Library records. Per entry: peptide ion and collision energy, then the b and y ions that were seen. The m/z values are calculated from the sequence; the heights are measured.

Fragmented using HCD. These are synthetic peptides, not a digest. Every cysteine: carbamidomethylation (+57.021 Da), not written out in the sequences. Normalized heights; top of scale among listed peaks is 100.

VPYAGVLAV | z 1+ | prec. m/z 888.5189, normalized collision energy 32
189.123 2 y2
197.128 15 b2
302.207 3 y3
360.192 15 b3
431.229 21 b4
488.250 100 b5
529.334 2 y6
587.319 58 b6
700.403 22 b7
771.440 11 b8
789.451 8 y8

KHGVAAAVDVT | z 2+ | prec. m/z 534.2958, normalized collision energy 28
120.066 14 y1
219.134 12 y2
266.161 3 b2
318.185 4 b7++
334.161 2 y3
367.719 8 b8++
422.251 3 b4
425.233 100 b9++
474.767 39 b10++
493.288 3 b5
564.325 5 b6
635.362 10 b7
734.431 15 b8
849.458 65 b9
948.526 12 b10

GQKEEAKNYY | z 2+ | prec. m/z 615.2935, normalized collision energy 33
182.081 42 y1
186.087 83 b2
314.182 20 b3
345.145 63 y2
386.203 8 b7++
443.225 100 b4
459.187 8 y3
522.753 72 y8++
524.757 42 b9++
572.267 55 b5
587.282 35 y4
643.305 45 b6
658.320 32 y5
771.400 40 b7
787.362 35 y6
885.442 25 b8
916.405 48 y7
1044.500 57 y8
1048.506 9 b9

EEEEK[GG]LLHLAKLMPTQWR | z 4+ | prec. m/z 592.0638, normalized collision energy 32
175.119 5 y1
245.132 1 y3++
259.092 9 b2
344.182 30 y5++
361.198 6 y2
409.703 3 y6++
460.924 7 y11+++
489.257 12 y3
530.292 4 y8++
536.313 2 y13+++
565.811 4 y9++
590.305 18 y4
617.026 4 y14+++
622.353 7 y10++
660.040 2 y15+++
687.357 100 y5
690.882 11 y11++
703.054 3 y16+++
747.424 7 y12++
774.425 7 b12++
803.966 5 y13++
818.398 19 y6
925.035 2 y14++
931.482 10 y7
1059.577 3 y8
1130.614 4 y9
1243.698 1 y10

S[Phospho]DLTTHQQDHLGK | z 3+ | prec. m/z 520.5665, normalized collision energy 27
147.113 2 y1
204.134 8 y2
227.642 2 y4++
283.033 2 b2
317.218 4 y3
396.117 2 b3
413.214 3 y7++
454.277 5 y4
481.744 17 y8++
532.268 28 y9++
569.304 5 y5
582.791 100 y10++
639.333 40 y11++
696.847 15 y12++
697.363 14 y6
825.421 5 y7
962.480 2 y8

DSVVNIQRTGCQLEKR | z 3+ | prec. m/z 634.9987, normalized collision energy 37
175.119 70 y1
203.066 33 b2
302.135 19 b3
303.214 62 y2
401.203 4 b4
432.257 7 y3
496.253 2 y8++
515.246 1 b5
545.341 6 y4
574.304 9 y9++
638.333 31 y10++
673.399 5 y5
694.875 33 y11++
751.896 100 y12++
800.891 2 b14++
801.431 92 y13++
833.430 4 y6
850.965 15 y14++
890.451 10 y7
991.499 15 y8

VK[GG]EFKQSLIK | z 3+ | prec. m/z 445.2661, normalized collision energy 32
147.113 100 y1
260.197 36 y2
342.214 10 b2
432.271 22 y7++
460.313 46 y4
471.256 17 b3
496.792 19 y8++
588.372 55 y5
617.861 39 y9++
716.466 20 y6
863.535 16 y7
992.578 47 y8

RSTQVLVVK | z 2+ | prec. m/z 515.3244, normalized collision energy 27
147.113 54 y1
246.181 61 y2
286.661 8 b5++
343.203 42 b6++
345.250 14 y3
392.737 27 b7++
442.272 4 b8++
458.334 5 y4
473.247 5 b4
572.315 33 b5
685.399 57 b6
784.468 100 b7
883.536 53 b8

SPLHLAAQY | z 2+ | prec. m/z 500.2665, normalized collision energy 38
182.081 100 y1
185.092 8 b2
274.663 11 b5++
298.176 5 b3
310.140 3 y2
310.182 20 b6++
345.700 7 b7++
435.235 66 b4
548.319 55 b5
619.356 70 b6
690.393 40 b7
818.452 4 b8

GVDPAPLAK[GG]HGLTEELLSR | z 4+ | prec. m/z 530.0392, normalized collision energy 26
157.097 29 b2
175.119 2 y1
244.663 2 y4++
262.151 9 y2
272.124 17 b3
375.235 19 y3
440.214 1 b5
466.256 2 y11+++
488.319 8 y4
559.981 37 y14+++
577.812 1 y10++
583.660 12 y15+++
616.011 74 y16+++
617.362 7 y5
648.346 8 b18+++
654.353 56 y17+++
687.376 3 y18+++
698.881 5 y11++
734.399 7 y12++
746.404 20 y6
790.941 6 y13++
815.415 11 b15++
839.468 100 y14++
847.452 6 y7
871.957 3 b16++
874.986 13 y15++
1017.557 3 y9
1154.616 2 y10

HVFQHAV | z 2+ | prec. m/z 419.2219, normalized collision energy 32
118.086 10 y1
189.123 13 y2
237.135 59 b2
325.164 70 b5++
326.182 33 y3
360.682 12 b6++
384.203 17 b3
454.241 3 y4
512.262 100 b4
601.309 14 y5
649.320 7 b5
700.378 6 y6

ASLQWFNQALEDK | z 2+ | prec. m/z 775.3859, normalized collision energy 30
147.113 11 y1
159.076 9 b2
262.140 18 y2
272.160 5 b3
391.182 23 y3
400.219 14 b4
504.266 21 y4
575.304 21 y5
586.298 9 b5
703.362 12 y6
733.367 6 b6
817.405 41 y7
964.473 81 y8
1150.553 100 y9
1278.611 13 y10

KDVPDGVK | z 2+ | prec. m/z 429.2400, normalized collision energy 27
147.113 38 y1
244.129 8 b2
303.203 41 y3
343.198 8 b3
515.282 59 y5
555.277 21 b5
614.351 46 y6
711.367 26 b7
729.378 100 y7